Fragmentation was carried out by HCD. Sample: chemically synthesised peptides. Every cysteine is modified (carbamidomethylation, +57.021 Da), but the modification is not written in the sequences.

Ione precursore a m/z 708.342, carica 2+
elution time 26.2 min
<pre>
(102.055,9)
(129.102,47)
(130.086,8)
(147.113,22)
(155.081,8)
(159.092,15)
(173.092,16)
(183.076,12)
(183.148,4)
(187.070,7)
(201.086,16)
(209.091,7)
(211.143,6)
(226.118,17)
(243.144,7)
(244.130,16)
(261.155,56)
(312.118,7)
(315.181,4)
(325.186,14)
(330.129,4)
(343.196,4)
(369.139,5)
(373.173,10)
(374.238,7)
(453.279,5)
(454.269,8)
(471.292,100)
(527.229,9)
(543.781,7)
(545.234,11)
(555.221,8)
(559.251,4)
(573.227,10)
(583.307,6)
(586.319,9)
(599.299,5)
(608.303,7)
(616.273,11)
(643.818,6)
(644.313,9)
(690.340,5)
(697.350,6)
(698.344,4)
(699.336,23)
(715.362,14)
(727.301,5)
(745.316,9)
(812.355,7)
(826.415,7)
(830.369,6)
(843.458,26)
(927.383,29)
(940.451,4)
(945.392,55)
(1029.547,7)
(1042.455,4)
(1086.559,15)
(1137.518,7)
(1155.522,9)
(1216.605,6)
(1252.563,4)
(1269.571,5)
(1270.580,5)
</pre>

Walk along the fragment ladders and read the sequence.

Given a precursor m/z of 708.342 and a charge of 2+, the neutral mass equals 1414.669 Da.

y series | from C-terminus | start H2O + H+ (19.018):
y1 147.113: +128.095 = K
y2 261.155: +114.042 = N
y3 374.238: +113.083 = L/I
y4 471.292: +97.054 = P
y5 586.319: +115.027 = D
y6 715.362: +129.043 = E
y7 843.458: +128.096 = K
y9 1086.559: +243.101 = possibly D + Q, or E + N, or G + W
Going from the last y ion to the whole peptide (MH+): 329.12 = an open gap

b ions: N-terminus first, starting mass one proton (1.007):
b2 201.086: +200.079 = possibly A + E
b3 330.129: +129.043 = E
b5 573.227: +243.098 = possibly D + Q, or E + N, or G + W
b7 830.369: +257.142 = possibly E + K, or R + T
b8 945.392: +115.023 = D
b9 1042.455: +97.063 = P
b10 1155.522: +113.067 = L/I
b11 1269.571: +114.049 = N
Interval from the last b ion to the full peptide (MH+ less H2O): 128.10 = K

Partial sequence: [200.079 Da]E[243.098 Da]KEDPLNK. Each L may be isoleucine.

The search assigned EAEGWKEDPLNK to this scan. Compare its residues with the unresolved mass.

Gap 200.079 -> EA (200.080)
Gap 243.098 -> GW (243.101)
Whole peptide: calculated 1414.673 Da, measured 1414.669.

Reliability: 0.99
Fragment assignments: y1+ +K = 147.113, y2+ +N = 261.155, y3+ +L = 374.238, y4+ +P = 471.292, y5+ +D = 586.319, y6+ +E = 715.362, y7+ +K = 843.458, y9+ +GW = 1086.559, y9++ = 543.781, y10++ +E = 608.303, y11++ +A = 643.818, b2+ +EA = 201.086, b3+ +E = 330.129, b5+ +GW = 573.227, b7+ +KE = 830.369, b8+ +D = 945.392, b9+ +P = 1042.455, b10+ +L = 1155.522, b11+ +N = 1269.571, y1-H2O+ = 129.102, y1-NH3+ = 130.086, y2-H2O+ = 243.144, y2-NH3+ = 244.130, y4-H2O+ = 453.279, y4-NH3+ = 454.269, y6-H2O+ = 697.350, y10-H2O++ = 599.299, b2-H2O+ = 183.076, b3-H2O+ = 312.118, b4-H2O+ = 369.139, b5-H2O+ = 555.221, b7-H2O+ = 812.355, b8-H2O+ = 927.383, b10-H2O+ = 1137.518, a1+ = 102.055, a2+ = 173.092, a5+ = 545.234, precursor-H2O++ = 699.336, internal PL-CO = 183.148, internal EG = 187.070, internal PL = 211.143, internal WK = 315.181, internal PLN = 325.186, internal KED = 373.173, internal WKED = 559.251, imm. W = 159.092, b11+ isotope = 1270.580